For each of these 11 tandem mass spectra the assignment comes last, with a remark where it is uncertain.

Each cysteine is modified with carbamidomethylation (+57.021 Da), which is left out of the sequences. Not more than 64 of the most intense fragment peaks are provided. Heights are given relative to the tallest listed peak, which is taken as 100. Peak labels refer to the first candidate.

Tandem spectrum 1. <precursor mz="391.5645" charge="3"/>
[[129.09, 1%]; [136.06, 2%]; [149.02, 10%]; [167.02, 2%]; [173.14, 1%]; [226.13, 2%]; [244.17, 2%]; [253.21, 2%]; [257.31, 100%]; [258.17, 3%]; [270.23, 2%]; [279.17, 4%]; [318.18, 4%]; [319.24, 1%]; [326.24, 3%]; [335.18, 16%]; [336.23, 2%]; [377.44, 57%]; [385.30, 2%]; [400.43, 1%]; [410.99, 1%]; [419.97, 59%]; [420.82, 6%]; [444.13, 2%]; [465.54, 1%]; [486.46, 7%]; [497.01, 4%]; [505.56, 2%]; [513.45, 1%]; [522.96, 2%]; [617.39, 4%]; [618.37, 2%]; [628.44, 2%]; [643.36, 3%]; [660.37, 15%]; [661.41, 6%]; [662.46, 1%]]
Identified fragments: 244.17 -> y2+; 257.31 -> y4++; 628.44 -> y5+; 419.97 -> y7++; 335.18 -> b2+; 660.37 -> b5+; 318.18 -> b2-NH3+; 643.36 -> b5-NH3+; 661.41 -> b5+ iso1
Peptide call: [Carbamyl]-YKPLDLRPK
How sure: 0.55
Close rivals: YK[Carbamyl]PLDLRPK 0.35
Neutral mass: 1171.672 Da

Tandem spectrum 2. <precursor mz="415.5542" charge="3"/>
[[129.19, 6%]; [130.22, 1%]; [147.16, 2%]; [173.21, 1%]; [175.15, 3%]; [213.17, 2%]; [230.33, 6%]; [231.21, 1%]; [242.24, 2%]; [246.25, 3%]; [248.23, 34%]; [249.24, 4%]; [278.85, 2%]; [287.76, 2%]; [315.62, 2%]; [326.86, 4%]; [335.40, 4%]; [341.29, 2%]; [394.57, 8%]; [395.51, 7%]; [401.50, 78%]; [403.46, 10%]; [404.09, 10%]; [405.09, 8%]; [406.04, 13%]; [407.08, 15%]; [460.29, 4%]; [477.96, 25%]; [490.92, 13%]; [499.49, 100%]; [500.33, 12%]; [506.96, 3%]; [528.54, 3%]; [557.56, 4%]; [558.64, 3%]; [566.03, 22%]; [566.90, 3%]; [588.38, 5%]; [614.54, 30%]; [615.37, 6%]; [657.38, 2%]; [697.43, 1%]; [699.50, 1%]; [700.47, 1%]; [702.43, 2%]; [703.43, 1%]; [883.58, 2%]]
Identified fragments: 248.23 -> y2+; 460.29 -> y4+; 588.38 -> y5+; 566.03 -> y10++; 657.38 -> b6+; 499.49 -> b9++; 129.19 -> y1-H2O+
Peptide call: [Carbamyl]-AGEKVEKPDTK
How sure: 0.85
Close rivals: n/a
Cleavages seen: 4 of 10
Organism: Homo sapiens
Neutral mass: 1243.641 Da

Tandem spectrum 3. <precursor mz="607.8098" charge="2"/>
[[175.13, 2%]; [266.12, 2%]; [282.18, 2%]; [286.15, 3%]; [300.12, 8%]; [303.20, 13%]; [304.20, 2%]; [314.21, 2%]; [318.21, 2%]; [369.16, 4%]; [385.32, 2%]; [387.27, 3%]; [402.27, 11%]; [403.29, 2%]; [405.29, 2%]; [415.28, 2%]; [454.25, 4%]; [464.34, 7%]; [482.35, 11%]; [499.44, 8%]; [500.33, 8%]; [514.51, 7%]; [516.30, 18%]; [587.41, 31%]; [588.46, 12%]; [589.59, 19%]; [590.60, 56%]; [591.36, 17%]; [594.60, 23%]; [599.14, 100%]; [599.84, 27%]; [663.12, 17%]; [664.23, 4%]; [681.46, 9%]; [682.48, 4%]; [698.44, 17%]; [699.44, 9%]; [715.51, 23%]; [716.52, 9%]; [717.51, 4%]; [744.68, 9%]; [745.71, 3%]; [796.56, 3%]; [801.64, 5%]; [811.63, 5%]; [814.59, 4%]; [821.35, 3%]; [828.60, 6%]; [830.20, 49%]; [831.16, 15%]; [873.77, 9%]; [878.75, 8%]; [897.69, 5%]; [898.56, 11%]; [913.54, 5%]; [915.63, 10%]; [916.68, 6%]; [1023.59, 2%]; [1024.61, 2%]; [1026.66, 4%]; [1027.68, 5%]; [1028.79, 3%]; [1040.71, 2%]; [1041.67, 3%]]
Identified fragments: 175.13 -> y1+; 303.20 -> y2+; 402.27 -> y3+; 516.30 -> y4+; 587.41 -> y5+; 715.51 -> y6+; 828.60 -> y7+; 915.63 -> y8+; 1026.66 -> y9+; 300.12 -> b3+; 387.27 -> b4+; 500.33 -> b5+; 699.44 -> b7+; 286.15 -> y2-NH3+; 385.32 -> y3-NH3+; 698.44 -> y6-NH3+; 897.69 -> y8-H2O+; 898.56 -> y8-NH3+; 282.18 -> b3-H2O+; 369.16 -> b4-H2O+; 482.35 -> b5-H2O+; 681.46 -> b7-H2O+; 796.56 -> b8-NH3+; 1023.59 -> b10-NH3+; 599.14 -> p-H2O++; 403.29 -> y3+ iso1; 588.46 -> y5+ iso1; 716.52 -> y6+ iso1; 916.68 -> y8+ iso1
Peptide call: STE[Dehydrated]SLQANVQR
How sure: 0.45
Close rivals: ST[Dehydrated]ESLQANVQR 0.40
Neutral mass: 1213.605 Da

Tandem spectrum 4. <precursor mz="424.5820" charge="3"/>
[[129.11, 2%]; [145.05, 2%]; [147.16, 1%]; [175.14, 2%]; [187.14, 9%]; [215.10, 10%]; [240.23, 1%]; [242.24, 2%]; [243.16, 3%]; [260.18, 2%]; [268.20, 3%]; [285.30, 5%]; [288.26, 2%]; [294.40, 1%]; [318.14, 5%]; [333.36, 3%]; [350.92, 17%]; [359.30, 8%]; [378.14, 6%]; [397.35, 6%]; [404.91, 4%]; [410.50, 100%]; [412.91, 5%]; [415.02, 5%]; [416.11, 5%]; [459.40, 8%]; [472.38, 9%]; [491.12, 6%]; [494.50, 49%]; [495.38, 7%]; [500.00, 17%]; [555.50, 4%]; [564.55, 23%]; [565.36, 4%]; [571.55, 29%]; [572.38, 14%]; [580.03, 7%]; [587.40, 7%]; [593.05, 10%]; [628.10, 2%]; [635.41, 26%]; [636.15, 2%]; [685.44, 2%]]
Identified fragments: 459.40 -> y4+; 587.40 -> y5+; 350.92 -> y6++; 494.50 -> y9++; 285.30 -> b2+; 685.44 -> b6+; 268.20 -> b2-NH3+
Peptide call: [Carbamyl]-LKGDDLQAIKK
How sure: 0.50
Close rivals: LK[Carbamyl]GDDLQAIKK 0.40
Neutral mass: 1270.724 Da

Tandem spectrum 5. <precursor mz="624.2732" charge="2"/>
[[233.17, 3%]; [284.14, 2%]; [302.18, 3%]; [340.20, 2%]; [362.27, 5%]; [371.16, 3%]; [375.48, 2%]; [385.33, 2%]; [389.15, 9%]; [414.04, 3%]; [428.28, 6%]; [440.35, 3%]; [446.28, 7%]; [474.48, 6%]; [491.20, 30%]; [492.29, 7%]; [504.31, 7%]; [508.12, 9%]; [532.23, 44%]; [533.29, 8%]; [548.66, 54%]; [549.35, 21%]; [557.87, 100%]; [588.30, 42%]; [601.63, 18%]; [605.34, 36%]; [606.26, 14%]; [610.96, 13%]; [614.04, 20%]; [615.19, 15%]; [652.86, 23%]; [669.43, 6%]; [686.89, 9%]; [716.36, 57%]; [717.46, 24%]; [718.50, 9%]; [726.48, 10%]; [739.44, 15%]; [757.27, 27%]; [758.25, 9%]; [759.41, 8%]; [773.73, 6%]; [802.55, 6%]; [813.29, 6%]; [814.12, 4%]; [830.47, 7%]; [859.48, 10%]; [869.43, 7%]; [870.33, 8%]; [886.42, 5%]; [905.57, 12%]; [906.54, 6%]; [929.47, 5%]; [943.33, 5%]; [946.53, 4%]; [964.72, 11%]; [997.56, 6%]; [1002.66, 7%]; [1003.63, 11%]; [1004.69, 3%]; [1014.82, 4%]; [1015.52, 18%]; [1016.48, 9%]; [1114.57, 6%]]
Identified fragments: 233.17 -> y2+; 362.27 -> y3+; 491.20 -> y4+; 802.55 -> y7+; 859.48 -> y8+; 946.53 -> y9+; 1003.63 -> y10+; 302.18 -> b4+; 389.15 -> b5+; 446.28 -> b6+; 757.27 -> b9+; 886.42 -> b10+; 1015.52 -> b11+; 1114.57 -> b12+; 284.14 -> b4-H2O+; 371.16 -> b5-H2O+; 428.28 -> b6-H2O+; 739.44 -> b9-H2O+; 997.56 -> b11-H2O+; 492.29 -> y4+ iso1; 758.25 -> b9+ iso1; 1004.69 -> y10+ iso1; 1016.48 -> b11+ iso1
Peptide call: [Carbamyl]-GGSGSGPTIEEVD
How sure: 0.70
Close rivals: n/a
Neutral mass: 1246.532 Da

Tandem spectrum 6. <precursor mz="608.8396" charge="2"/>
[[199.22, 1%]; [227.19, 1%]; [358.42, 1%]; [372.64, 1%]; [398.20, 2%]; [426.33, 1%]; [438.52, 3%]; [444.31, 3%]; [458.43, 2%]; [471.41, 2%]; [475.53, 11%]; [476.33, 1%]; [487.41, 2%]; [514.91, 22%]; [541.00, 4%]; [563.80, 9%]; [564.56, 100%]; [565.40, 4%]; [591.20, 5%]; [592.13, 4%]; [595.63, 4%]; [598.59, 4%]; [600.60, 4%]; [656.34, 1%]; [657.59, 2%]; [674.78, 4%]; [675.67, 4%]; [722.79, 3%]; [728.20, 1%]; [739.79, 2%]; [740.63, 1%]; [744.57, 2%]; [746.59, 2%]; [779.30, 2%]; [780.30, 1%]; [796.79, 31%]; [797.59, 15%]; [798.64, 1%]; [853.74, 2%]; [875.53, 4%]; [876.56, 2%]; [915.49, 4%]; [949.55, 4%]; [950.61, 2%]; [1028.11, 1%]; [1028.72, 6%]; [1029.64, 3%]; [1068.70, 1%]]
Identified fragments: 915.49 -> b9+; 1028.72 -> b10+; 514.91 -> b10++; 564.56 -> b11++; 1029.64 -> b10+ iso1
Peptide call: [Carbamyl]-IKSVGGACVLVA
How sure: 0.80
Close rivals: n/a
Neutral mass: 1215.665 Da

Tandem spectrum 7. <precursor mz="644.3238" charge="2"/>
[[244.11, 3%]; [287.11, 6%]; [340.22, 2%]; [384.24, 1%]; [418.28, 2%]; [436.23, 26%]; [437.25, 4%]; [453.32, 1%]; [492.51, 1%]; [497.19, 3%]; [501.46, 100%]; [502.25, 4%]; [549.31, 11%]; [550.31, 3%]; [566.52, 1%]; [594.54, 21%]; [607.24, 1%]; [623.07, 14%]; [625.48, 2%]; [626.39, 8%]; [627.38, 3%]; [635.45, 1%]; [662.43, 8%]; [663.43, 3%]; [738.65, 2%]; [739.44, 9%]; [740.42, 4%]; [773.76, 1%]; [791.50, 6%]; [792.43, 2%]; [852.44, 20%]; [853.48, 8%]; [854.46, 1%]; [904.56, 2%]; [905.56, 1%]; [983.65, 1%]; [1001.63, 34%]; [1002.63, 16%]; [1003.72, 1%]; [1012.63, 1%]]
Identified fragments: 436.23 -> y3+; 549.31 -> y4+; 662.43 -> y5+; 791.50 -> y6+; 904.56 -> y7+; 1001.63 -> y8+; 501.46 -> y8++; 594.54 -> y9++; 287.11 -> b2+; 384.24 -> b3+; 497.19 -> b4+; 626.39 -> b5+; 739.44 -> b6+; 852.44 -> b7+; 418.28 -> y3-H2O+; 437.25 -> y3+ iso1; 550.31 -> y4+ iso1; 627.38 -> b5+ iso1; 663.43 -> y5+ iso1; 740.42 -> b6+ iso1; 792.43 -> y6+ iso1; 853.48 -> b7+ iso1; 905.56 -> y7+ iso1; 1002.63 -> y8+ iso1
Peptide call: [Carbamyl]-GWPLELICEK
How sure: 0.85
Close rivals: n/a
Cleavages seen: 7 of 9
Neutral mass: 1286.633 Da

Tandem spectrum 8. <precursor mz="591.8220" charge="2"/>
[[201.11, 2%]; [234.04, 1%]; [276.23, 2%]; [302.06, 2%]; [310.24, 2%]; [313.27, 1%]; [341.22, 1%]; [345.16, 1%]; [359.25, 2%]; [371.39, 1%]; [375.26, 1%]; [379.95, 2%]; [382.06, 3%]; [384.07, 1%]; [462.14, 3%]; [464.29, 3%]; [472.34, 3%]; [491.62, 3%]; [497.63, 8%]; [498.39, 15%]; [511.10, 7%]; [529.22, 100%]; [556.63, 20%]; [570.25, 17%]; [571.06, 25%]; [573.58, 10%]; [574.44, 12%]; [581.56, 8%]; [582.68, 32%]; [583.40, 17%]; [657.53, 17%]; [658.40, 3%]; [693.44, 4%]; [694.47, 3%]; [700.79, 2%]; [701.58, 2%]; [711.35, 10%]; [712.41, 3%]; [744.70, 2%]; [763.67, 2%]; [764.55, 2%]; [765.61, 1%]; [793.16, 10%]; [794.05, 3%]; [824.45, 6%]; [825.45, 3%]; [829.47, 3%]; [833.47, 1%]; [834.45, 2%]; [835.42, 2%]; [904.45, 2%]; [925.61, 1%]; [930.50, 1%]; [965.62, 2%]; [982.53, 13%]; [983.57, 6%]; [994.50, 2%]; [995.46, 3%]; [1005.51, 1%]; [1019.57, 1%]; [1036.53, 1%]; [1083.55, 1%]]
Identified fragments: 310.24 -> y2+; 711.35 -> y5+; 824.45 -> y6+; 982.53 -> y8+; 201.11 -> b2+; 472.34 -> b5+; 464.29 -> y3-NH3+; 693.44 -> y5-H2O+; 582.68 -> p-H2O++; 712.41 -> y5+ iso1; 825.45 -> y6+ iso1; 983.57 -> y8+ iso1
Peptide call: VTGTLETK[Carbamyl]YK
How sure: 0.90
Close rivals: n/a
Cleavages seen: 4 of 9
Organism: Homo sapiens
Neutral mass: 1181.629 Da

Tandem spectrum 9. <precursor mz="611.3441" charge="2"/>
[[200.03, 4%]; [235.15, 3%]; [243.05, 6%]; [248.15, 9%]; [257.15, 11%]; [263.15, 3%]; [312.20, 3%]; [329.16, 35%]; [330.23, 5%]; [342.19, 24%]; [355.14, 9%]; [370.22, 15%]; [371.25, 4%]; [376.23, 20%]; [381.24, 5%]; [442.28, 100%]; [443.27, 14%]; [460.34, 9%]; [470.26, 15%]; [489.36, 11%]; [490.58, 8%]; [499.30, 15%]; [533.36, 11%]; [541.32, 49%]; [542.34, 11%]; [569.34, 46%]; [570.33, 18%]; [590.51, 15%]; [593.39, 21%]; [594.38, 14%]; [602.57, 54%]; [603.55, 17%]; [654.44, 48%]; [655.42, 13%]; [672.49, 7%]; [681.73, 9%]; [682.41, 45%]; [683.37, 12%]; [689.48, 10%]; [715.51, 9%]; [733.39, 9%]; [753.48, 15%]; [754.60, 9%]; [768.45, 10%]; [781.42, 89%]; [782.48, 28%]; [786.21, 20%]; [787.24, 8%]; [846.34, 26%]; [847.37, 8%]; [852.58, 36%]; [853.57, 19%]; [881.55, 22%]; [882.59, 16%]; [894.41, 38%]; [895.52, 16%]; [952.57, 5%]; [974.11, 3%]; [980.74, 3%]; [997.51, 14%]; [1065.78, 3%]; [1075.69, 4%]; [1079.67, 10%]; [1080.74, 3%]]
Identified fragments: 248.15 -> y2+; 376.23 -> y3+; 489.36 -> y4+; 689.48 -> y6+; 852.58 -> y7+; 1079.67 -> y10+; 200.03 -> b2+; 257.15 -> b3+; 370.22 -> b4+; 533.36 -> b5+; 733.39 -> b7+; 846.34 -> b8+; 1075.69 -> b10+; 672.49 -> y6-NH3+; 715.51 -> b7-H2O+; 342.19 -> a4+; 602.57 -> p-H2O++; 371.25 -> b4+ iso1; 847.37 -> b8+ iso1; 853.57 -> y7+ iso1; 1080.74 -> y10+ iso1
Peptide call: [Carbamyl]-VGGIYTVLQTK
How sure: 0.45
Close rivals: [Carbamyl]-VGGIYTVIQTK 0.45
Neutral mass: 1220.674 Da

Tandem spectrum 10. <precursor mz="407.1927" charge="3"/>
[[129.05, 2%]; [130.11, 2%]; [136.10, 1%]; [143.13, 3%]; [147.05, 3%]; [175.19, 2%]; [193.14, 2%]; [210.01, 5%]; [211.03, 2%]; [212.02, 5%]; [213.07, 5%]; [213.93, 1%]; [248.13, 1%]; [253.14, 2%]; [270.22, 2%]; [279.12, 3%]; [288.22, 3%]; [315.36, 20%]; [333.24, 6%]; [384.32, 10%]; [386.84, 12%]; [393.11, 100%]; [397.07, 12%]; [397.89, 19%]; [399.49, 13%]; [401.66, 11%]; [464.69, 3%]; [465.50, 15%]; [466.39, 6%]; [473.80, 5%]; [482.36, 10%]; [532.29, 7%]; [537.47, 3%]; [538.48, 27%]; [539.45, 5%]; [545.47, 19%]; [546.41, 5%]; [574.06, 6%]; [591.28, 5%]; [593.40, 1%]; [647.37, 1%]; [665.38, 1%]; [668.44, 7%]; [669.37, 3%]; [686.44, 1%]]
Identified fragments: 175.19 -> y1+; 288.22 -> y2+; 315.36 -> y5++; 465.50 -> y8++; 545.47 -> y9++; 591.28 -> b5+; 270.22 -> y2-H2O+
Peptide call: [Carbamyl]-SCGKDGFHIR
How sure: 0.85
Close rivals: n/a
Cleavages seen: 5 of 9
Neutral mass: 1218.556 Da

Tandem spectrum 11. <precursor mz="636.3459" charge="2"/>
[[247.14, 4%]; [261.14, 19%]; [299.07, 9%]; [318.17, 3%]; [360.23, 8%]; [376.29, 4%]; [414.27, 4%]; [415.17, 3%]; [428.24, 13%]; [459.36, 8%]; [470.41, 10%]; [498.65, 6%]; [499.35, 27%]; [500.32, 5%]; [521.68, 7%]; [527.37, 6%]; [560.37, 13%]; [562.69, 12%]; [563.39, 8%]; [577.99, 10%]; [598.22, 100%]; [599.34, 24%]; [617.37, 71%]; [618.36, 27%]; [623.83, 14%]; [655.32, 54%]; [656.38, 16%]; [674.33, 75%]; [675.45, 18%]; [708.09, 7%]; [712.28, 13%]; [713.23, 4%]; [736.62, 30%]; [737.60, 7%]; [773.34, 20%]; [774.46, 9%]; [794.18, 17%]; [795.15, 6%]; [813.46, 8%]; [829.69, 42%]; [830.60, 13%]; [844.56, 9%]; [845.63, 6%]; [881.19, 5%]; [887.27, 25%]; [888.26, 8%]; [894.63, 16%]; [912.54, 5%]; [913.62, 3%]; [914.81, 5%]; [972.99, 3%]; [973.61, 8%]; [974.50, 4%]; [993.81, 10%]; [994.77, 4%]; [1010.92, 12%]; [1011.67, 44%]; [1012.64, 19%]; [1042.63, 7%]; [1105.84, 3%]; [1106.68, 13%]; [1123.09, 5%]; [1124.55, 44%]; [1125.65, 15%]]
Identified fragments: 261.14 -> y2+; 360.23 -> y3+; 459.36 -> y4+; 560.37 -> y5+; 617.37 -> y6+; 674.33 -> y7+; 773.34 -> y8+; 844.56 -> y9+; 973.61 -> y10+; 299.07 -> b3+; 428.24 -> b4+; 499.35 -> b5+; 598.22 -> b6+; 655.32 -> b7+; 712.28 -> b8+; 813.46 -> b9+; 912.54 -> b10+; 1011.67 -> b11+; 1124.55 -> b12+; 1106.68 -> b12-H2O+; 500.32 -> b5+ iso1; 599.34 -> b6+ iso1; 618.36 -> y6+ iso1; 656.38 -> b7+ iso1; 675.45 -> y7+ iso1; 713.23 -> b8+ iso1; 774.46 -> y8+ iso1; 845.63 -> y9+ iso1; 913.62 -> b10+ iso1; 974.50 -> y10+ iso1; 1012.64 -> b11+ iso1; 1125.65 -> b12+ iso1
Peptide call: [Carbamyl]-AALEAVGGTVVLE
How sure: 0.85
Close rivals: n/a
Cleavages seen: 10 of 12
Neutral mass: 1270.677 Da

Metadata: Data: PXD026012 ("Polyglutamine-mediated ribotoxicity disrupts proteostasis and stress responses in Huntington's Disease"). The study covers Homo sapiens and Mus musculus. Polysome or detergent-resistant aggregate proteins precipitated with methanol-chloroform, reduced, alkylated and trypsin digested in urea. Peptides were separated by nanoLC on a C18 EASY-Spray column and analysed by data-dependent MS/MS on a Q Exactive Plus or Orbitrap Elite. Enzymatic digestion was performed using trypsin. Fragment masses are of low resolution, good to about 0.5 m/z.